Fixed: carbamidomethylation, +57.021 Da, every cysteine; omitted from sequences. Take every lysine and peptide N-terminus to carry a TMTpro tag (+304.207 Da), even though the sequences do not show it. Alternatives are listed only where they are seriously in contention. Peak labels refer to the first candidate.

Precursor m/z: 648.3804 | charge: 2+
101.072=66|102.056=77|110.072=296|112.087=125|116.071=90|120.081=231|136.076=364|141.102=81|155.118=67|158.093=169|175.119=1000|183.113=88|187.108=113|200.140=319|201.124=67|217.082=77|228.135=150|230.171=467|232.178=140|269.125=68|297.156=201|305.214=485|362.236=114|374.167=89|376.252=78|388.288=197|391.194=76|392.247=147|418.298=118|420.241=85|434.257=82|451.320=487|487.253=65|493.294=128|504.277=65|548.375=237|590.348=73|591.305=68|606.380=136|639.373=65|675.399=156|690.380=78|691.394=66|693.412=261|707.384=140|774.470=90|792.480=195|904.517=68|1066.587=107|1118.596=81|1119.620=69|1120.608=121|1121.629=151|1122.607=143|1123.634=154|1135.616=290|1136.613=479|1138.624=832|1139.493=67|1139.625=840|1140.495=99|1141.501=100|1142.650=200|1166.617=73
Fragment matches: 175.12: y1, 305.21: cleaved tag, 693.41: b4, 792.48: b5, 158.09: y1-NH3, 675.40: b4-H2O, 1121.63: b8, 392.25: b1, 606.38: b3, 493.29: b2, 112.09: imm. R-NH3, 774.47: b5-H2O, 374.17: y3-NH3, 690.38: y6, 102.06: imm. E, 391.19: y3, 904.52: y8, 504.28: y4, 639.37: precursor-H2O++, 487.25: y4-NH3
Best hit: STISVLSER, probability 0.99
Calculated mass: 1294.7417 Da
Precursor mass error: +3.5 ppm
Explained intensity: 30%
Bond coverage: 7 of 8
Observed mass: 1294.746 Da
Order not fixed by the main ion series: S7-E8

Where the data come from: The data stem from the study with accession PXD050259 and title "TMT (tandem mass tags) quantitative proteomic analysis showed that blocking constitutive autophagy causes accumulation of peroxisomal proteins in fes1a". Sampled organism(s): Arabidopsis thaliana. The study asks how autophagy contributes to acquired thermotolerance in Arabidopsis lacking the HSP70 co-chaperone FES1a. atg7 and atg7 fes1a seedlings were heat-acclimated, exposed to lethal heat stress and allowed to recover for 24 h, with unstressed seedlings as controls, in three biological replicates. Proteomes were compared by TMT quantitative proteomics. Conditions of this sample: material: seedlings; medium: MS solid medium. The peptides result from digestion with trypsin. Measured on Q Exactive HF (HCD).